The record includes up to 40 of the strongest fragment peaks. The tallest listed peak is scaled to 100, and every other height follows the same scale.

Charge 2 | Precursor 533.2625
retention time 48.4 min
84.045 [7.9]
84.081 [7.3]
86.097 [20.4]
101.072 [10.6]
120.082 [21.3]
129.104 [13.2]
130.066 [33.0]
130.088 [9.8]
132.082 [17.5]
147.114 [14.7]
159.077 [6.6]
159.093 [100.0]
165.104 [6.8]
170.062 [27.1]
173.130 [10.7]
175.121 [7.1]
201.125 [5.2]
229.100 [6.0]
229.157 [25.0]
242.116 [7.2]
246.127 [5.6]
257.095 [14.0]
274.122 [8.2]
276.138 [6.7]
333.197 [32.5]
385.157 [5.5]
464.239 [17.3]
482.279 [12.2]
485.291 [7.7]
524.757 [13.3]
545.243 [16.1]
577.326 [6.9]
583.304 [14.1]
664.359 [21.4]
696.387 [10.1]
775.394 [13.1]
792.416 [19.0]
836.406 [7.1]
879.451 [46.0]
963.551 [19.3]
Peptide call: WSQSLMWK
Probability correct: 99%
Next best: nothing close
Modifications: none
Chemical formula: C50H72N12O12S
Calculated monoisotopic mass: 1064.5113 Da
Precursor error: -0.8 ppm
Explained intensity: 59%
Observed mass: 1064.510 Da
Stretches of unproven order: none
What each peak is:
immonium W: 159.093
y7: 879.451
y2: 333.197
y5: 664.359
immonium L/I: 86.097
y6: 792.416
y3: 464.239
y1: 147.114
precursor-NH3++: 524.757
y1-H2O: 129.104
y6-NH3: 775.394
internal-SL-CO: 173.130
immonium Q: 101.072
y1-NH3: 130.088
b2: 274.122
immonium Q-NH3: 84.045
immonium K-NH3: 84.081
y4: 577.326
a2: 246.127
b3-NH3: 385.157
internal-SL: 201.125

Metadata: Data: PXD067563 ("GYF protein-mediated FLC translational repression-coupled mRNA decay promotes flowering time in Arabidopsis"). Sample origin: Arabidopsis thaliana. Sample details: material: seedlings; time: 1 week old; genotype: wild type; treatment: GFP-Trap pull-down; extract: GFP-Trap immunoprecipitate, on-bead digest. The peptides come from proteins digested with trypsin. Fragmentation by HCD; spectra measured on Orbitrap Eclipse.